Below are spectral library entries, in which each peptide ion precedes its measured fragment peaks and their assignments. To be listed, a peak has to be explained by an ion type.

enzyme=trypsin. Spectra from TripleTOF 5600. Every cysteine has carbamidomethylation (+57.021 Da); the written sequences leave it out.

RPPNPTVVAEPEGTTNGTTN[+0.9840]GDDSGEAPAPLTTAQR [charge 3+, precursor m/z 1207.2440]
    303.174,1 = y2+
    374.217,1 = y3+
    465.252,1 = b4+
    475.263,2 = y4+
    513.295,1 = y10++
    576.317,3 = y5+
    663.353,2 = b6+
    689.396,1 = y6+
    714.868,1 = b14-NH3++
    762.421,1 = b7+
    768.423,1 = y7-H2O+
    786.438,10 = y7+
    861.498,6 = b8+
    932.529,3 = b9+
    954.539,18 = y9+
    1025.569,6 = y10+
    1037.471,3 = y21++
    1061.589,9 = b10+
    1087.987,1 = y22++
    1154.597,3 = y11+
    1280.075,8 = y26++
    1287.652,5 = b12+
    1298.672,4 = y13+
    1324.586,2 = b27-H2O++
    1409.141,2 = b29-NH3++
    1522.722,2 = b31++
    1529.728,1 = y31++
    1585.766,4 = y16+
    1659.287,1 = b34++
    1660.839,2 = b16+
    1699.865,1 = b17-H2O+
    1700.770,4 = y17+
    1801.793,1 = y18+
    2034.952,2 = b20+
    2666.173,5 = b27+
    3619.699,100 = prec+
ID confidence: 0.95

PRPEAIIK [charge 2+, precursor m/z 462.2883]
    130.089,19 = y1-NH3+
    147.113,20 = y1+
    227.102,16 = PE internal
    237.136,19 = b2-NH3+
    254.162,44 = b2+
    260.197,10 = y2+
    298.141,18 = PEA internal
    452.262,22 = a4+
    480.256,55 = b4+
    523.300,49 = a5+
    534.266,7 = b5-NH3+
    551.293,80 = b5+
    636.381,64 = a6+
    664.377,100 = b6+
    670.410,9 = y6+
    777.459,31 = b7+
ID confidence: 0.99